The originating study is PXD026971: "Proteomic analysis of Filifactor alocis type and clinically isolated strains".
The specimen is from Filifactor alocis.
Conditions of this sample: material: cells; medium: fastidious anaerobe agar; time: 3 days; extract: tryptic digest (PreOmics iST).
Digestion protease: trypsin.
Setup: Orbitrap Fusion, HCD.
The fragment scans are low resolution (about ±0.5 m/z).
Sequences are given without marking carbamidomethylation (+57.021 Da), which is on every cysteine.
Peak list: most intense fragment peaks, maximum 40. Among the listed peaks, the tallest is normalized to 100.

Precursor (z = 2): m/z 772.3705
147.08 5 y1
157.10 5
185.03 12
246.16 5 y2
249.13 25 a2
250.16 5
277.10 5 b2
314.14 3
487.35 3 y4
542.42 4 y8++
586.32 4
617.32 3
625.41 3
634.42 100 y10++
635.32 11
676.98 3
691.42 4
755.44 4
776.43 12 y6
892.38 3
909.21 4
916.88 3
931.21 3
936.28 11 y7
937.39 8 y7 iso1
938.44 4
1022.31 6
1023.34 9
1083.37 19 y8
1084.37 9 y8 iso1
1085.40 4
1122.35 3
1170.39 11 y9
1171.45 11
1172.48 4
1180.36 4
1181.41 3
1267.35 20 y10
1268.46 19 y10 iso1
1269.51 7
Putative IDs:
  YLPSFCCEQLVK [high]
Elemental formula: C69H106N16O20S2
Precursor error: +3.5 ppm
Bonds covered: 8 of 11
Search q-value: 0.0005
From protein: Serine/threonine phosphatase stp (stp, D6GS85)
Species: Filifactor alocis
Stretches of unproven order: Y1-L2, C7-E8, Q9-L10